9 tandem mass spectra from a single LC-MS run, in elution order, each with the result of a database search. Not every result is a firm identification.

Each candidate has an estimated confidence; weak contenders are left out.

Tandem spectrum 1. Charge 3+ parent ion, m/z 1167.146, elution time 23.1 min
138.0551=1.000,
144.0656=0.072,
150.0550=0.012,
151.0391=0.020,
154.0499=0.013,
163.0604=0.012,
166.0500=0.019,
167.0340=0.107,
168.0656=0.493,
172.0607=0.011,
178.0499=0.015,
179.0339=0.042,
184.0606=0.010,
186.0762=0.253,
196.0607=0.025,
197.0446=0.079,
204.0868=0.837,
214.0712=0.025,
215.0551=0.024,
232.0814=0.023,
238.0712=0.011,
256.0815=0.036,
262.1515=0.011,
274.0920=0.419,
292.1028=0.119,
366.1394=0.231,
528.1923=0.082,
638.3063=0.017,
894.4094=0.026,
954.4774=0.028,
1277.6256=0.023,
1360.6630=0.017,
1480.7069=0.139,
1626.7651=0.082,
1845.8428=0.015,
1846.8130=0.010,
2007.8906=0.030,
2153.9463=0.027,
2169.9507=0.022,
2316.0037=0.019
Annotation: nothing assigned
Rank 1: unidentified

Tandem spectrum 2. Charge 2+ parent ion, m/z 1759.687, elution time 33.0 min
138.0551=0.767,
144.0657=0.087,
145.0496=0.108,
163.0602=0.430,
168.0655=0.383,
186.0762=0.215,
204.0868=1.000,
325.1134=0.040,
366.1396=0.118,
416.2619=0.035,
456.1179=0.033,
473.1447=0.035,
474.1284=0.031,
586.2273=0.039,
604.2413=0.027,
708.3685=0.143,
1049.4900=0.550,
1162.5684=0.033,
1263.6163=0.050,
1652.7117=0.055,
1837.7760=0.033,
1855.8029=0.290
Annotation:
y3+	416.2619
y5+	708.3685
y8+	1049.4900
y9+	1162.5684
y10+	1263.6163
b5+	604.2413
b4-H2O+	473.1447
b4-NH3+	474.1284
b5-H2O+	586.2273
oxonium HexNAc fragment	138.0551
oxonium HexNAc fragment	144.0657
oxonium HexNAc-2H2O	168.0655
oxonium HexNAc-H2O	186.0762
oxonium HexNAc	204.0868
oxonium HexHexNAc	366.1396
Y0+	1652.7117
Y1+	1855.8029
Rank 1: C[+57.0215]N[+1864.6342]DTIPEDYEIQR picked at isotope +1 [90%]
Theoretical neutral mass: 3516.3490 Da
Source protein: Cartilage oligomeric matrix protein (COMP, F6U3D3)
Position in protein: 745-757

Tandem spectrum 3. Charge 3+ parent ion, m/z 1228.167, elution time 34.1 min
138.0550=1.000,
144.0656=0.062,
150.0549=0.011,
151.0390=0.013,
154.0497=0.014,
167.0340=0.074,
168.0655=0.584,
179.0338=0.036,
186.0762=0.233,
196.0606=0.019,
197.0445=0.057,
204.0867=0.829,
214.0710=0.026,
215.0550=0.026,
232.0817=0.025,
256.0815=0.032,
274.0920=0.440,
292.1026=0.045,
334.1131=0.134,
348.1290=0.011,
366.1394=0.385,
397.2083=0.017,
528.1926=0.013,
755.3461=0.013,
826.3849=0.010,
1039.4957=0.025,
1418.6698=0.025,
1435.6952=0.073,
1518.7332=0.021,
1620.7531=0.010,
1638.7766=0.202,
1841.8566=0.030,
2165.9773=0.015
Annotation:
y3+	397.2083
b6+	755.3461
b7+	826.3849
b9+	1039.4957
oxonium HexNAc fragment	138.0550
oxonium HexNAc fragment	144.0656
oxonium HexNAc-2H2O	168.0655
oxonium HexNAc-H2O	186.0762
oxonium HexNAc	204.0867
oxonium NeuAc-H2O	274.0920
oxonium NeuAc	292.1026
oxonium HexHexNAc	366.1394
oxonium Hex2HexNAc	528.1926
Y0+	1435.6952
Y1+	1638.7766
Y2+	1841.8566
Y4+	2165.9773
Rank 1: IEFNHNAN[+2245.7990]VSYK picked at isotope +1 [90%]
Theoretical neutral mass: 3680.4882 Da
Source protein: Complement factor H (CFH, F7E3H8)
Position in protein: 777-788

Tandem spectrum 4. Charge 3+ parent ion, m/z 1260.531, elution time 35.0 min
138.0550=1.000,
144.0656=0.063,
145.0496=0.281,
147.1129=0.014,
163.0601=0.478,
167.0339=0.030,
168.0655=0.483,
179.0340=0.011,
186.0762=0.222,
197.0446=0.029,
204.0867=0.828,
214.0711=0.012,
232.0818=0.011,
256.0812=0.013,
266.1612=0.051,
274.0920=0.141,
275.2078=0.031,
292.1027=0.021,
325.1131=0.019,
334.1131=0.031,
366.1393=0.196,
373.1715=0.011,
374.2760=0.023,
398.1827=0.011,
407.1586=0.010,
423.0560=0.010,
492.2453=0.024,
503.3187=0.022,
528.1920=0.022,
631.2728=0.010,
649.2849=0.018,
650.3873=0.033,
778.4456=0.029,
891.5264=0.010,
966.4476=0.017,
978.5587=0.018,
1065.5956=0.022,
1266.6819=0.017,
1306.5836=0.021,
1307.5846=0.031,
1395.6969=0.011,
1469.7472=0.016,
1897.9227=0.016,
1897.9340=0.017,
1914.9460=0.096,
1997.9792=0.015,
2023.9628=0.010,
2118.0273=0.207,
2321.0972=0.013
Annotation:
y1+	147.1129
y2+	275.2078
y3+	374.2760
y4+	503.3187
y5+	650.3873
y6+	778.4456
y7+	891.5264
y8+	978.5587
y9+	1065.5956
y11+	1266.6819
y12+	1395.6969
b4+	407.1586
b6+	649.2849
b6-H2O+	631.2728
oxonium HexNAc fragment	138.0550
oxonium HexNAc fragment	144.0656
oxonium HexNAc-2H2O	168.0655
oxonium HexNAc-H2O	186.0762
oxonium HexNAc	204.0867
oxonium HexHexNAc	366.1393
oxonium Hex2HexNAc	528.1920
Y0+	1914.9460
Y1+	2118.0273
Y2+	2321.0972
int. SDGL	373.1715
Rank 1: FSDGLESNSSIQFEVKK, glycosylated (about 1865 Da of glycan, composition uncertain) [90%]

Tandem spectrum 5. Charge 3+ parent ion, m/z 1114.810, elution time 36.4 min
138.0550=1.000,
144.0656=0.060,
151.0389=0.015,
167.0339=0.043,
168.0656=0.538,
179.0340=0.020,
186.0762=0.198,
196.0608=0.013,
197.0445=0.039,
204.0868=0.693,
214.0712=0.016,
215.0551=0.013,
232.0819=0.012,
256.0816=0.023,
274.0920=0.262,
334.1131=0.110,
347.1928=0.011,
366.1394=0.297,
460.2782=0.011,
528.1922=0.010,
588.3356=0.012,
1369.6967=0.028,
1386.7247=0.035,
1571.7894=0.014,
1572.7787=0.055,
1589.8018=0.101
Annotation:
y3+	347.1928
y4+	460.2782
y5+	588.3356
oxonium HexNAc fragment	138.0550
oxonium HexNAc fragment	144.0656
oxonium HexNAc-2H2O	168.0656
oxonium HexNAc-H2O	186.0762
oxonium HexNAc	204.0868
oxonium NeuAc-H2O	274.0920
oxonium HexHexNAc	366.1394
oxonium Hex2HexNAc	528.1922
Y0+	1386.7247
Y1+	1589.8018
Rank 1: QELNNSLQLAEK carrying about 1955 Da of N-glycan of unsettled composition, taking the precursor as the M+1 isotope peak [90%]

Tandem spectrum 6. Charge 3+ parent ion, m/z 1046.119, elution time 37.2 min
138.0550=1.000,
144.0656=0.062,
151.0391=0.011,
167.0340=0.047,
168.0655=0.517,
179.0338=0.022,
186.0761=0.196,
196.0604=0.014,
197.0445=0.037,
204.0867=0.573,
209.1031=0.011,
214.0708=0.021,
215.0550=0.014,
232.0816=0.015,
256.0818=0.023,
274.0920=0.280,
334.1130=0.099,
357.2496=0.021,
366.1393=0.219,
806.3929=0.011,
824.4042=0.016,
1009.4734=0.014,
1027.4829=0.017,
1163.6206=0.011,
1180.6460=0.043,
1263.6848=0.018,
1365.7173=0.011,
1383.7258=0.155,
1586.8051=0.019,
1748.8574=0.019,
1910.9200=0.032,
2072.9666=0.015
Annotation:
y3+	357.2496
b2+	209.1031
b7+	824.4042
b7-H2O+	806.3929
oxonium HexNAc fragment	138.0550
oxonium HexNAc fragment	144.0656
oxonium HexNAc-2H2O	168.0655
oxonium HexNAc-H2O	186.0761
oxonium HexNAc	204.0867
oxonium NeuAc-H2O	274.0920
oxonium HexHexNAc	366.1393
Y0+	1180.6460
Y1+	1383.7258
Y2+	1586.8051
Y3+	1748.8574
Y4+	1910.9200
Y5+	2072.9666
Rank 1: HANWTLTPLK with an N-glycan of about 1955 Da, composition not settled, taking the precursor as the M+1 isotope peak [90%]

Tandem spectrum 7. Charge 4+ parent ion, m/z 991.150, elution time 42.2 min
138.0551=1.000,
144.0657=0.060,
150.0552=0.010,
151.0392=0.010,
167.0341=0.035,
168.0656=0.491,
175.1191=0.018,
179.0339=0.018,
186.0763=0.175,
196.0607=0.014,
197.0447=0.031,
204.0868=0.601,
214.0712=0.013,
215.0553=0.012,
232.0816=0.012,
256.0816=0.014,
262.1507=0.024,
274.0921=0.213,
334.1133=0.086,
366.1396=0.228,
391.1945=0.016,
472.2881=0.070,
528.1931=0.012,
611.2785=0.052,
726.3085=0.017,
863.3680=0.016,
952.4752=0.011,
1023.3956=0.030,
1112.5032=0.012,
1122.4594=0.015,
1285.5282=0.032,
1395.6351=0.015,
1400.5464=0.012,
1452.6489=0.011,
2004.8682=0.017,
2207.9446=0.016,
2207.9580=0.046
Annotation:
y1+	175.1191
y2+	262.1507
y5+	611.2785
y6+	726.3085
y7+	863.3680
y8+	1023.3956
y9+	1122.4594
y10+	1285.5282
y11+	1400.5464
b3+	391.1945
oxonium HexNAc fragment	138.0551
oxonium HexNAc fragment	144.0657
oxonium HexNAc-2H2O	168.0656
oxonium HexNAc-H2O	186.0763
oxonium HexNAc	204.0868
oxonium HexHexNAc	366.1396
oxonium Hex2HexNAc	528.1931
Y0+	2004.8682
Y1+	2207.9580
Rank 1: LNYTLDYVC[+57.0215]HDGYESR plus an N-glycan near 1956 Da; its composition is open, taking the precursor as the M+1 isotope peak [90%]

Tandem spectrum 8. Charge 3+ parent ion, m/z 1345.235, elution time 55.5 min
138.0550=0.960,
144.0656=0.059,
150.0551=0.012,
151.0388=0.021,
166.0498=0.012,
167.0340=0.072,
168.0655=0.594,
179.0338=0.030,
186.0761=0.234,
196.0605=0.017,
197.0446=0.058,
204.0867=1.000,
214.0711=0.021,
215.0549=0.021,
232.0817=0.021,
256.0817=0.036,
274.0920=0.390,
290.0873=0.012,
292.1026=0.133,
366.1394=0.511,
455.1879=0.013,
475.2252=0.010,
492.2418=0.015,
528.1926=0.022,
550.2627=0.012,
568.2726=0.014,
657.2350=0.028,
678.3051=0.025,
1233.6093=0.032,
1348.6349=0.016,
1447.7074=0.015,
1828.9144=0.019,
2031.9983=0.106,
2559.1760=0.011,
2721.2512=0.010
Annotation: nothing assigned
Rank 1: no confident match

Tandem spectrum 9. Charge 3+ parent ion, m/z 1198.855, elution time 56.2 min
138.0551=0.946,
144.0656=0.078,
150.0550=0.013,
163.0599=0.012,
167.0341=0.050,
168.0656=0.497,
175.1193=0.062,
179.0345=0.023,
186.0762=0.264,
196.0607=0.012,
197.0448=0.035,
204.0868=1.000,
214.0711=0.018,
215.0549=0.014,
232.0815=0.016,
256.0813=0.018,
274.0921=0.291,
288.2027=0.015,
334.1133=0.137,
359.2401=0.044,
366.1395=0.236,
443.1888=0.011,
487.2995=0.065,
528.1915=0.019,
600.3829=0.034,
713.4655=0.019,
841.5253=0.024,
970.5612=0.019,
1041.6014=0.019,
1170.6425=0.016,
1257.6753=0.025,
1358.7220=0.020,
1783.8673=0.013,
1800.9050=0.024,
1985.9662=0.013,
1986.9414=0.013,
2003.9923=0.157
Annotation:
y1+	175.1193
y2+	288.2027
y3+	359.2401
y4+	487.2995
y5+	600.3829
y6+	713.4655
y7+	841.5253
y8+	970.5612
y9+	1041.6014
y10+	1170.6425
y11+	1257.6753
y12+	1358.7220
b4+	443.1888
oxonium HexNAc fragment	138.0551
oxonium HexNAc fragment	144.0656
oxonium HexNAc-2H2O	168.0656
oxonium HexNAc-H2O	186.0762
oxonium HexNAc	204.0868
oxonium HexHexNAc	366.1395
oxonium Hex2HexNAc	528.1915
Y0+	1800.9050
Y1+	2003.9923
Rank 1: AENQTSEAEQLIQAIR, glycosylated (about 1794 Da of glycan, composition uncertain) [90%]

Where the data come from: Origin (species): Equus caballus. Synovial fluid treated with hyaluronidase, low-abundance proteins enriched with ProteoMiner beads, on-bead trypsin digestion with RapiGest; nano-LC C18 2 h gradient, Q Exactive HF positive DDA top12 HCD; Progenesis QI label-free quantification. Experimental condition: material: synovial fluid; health: osteoarthritis; extract: ProteoMiner low-abundance protein enrichment, on-bead tryptic digest. Protease for the digest: trypsin.